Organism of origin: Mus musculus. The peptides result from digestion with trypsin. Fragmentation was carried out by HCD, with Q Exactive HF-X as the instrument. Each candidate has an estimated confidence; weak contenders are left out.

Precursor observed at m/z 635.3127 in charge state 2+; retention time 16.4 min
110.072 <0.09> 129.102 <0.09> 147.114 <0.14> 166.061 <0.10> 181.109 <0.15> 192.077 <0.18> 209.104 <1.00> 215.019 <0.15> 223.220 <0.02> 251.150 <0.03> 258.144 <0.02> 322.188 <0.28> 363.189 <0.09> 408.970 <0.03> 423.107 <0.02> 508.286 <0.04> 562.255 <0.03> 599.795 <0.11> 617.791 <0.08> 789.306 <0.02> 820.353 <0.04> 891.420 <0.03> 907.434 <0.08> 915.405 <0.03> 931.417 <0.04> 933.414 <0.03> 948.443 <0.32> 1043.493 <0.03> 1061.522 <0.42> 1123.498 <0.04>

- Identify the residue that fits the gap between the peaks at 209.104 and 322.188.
  The match is leucine or isoleucine (L/I): gap 113.084, residue mass 113.084.

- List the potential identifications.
  AHLGAERGDSEK [0.99]

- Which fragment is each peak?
  b2 209.104, y10 1061.522, y9 948.443, b3 322.188, a2 181.109, y1 147.114, y11 2+ 599.795, y1-H2O 129.102, imm H 110.072, y3 363.189, b9 907.434, b11 1123.498, y9-NH3 931.417, internal-HL 251.150, b11 2+ 562.255, y8 891.420, y2-H2O 258.144